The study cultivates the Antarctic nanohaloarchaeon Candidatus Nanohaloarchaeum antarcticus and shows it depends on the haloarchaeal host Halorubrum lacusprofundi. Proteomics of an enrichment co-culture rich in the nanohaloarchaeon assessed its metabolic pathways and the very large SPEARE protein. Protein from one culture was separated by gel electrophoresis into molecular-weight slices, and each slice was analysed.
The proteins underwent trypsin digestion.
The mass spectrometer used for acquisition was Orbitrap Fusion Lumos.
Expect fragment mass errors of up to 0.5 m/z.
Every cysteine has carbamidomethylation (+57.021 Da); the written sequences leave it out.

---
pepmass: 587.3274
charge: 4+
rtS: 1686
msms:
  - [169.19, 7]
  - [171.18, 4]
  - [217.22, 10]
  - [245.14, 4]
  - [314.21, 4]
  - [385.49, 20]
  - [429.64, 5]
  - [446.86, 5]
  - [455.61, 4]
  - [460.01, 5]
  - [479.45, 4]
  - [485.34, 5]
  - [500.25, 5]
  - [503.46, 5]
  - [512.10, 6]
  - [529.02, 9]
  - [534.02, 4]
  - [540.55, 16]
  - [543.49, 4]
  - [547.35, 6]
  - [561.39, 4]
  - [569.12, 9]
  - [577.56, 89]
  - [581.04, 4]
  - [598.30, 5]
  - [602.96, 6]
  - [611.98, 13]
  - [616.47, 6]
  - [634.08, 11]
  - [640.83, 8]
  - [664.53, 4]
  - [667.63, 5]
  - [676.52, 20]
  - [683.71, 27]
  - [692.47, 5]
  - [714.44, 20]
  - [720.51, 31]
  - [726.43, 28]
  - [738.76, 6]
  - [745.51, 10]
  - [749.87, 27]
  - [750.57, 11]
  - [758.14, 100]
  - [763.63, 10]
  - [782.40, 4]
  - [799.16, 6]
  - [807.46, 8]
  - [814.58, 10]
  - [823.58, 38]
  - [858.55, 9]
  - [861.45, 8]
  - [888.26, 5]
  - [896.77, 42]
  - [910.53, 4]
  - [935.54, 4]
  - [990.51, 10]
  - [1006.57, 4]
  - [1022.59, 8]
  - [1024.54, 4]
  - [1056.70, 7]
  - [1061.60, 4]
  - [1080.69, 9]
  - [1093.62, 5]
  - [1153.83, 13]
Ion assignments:
* 814.58 = y7
* 1056.70 = y10
* 529.02 = y10++
* 1153.83 = y11
* 577.56 = y11++
* 634.08 = y12++
* 896.77 = y18++
* 683.71 = y21+++
* 749.87 = y23+++
* 171.18 = b2
* 1080.69 = b12
* 692.47 = b8-NH3
* 935.54 = b11-NH3
* 758.14 = b17-H2O++
* 726.43 = y14++ or y22+++
Shortlist:
- VAQGAKPGEGGQLPGGKVNELIAR | 99%
Precursor error: -0.4 ppm; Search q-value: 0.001; Precursor neutral mass: 2345.280 Da; Order taken from the database: G4-K6, P7-Q12, G15-K17, V18-R24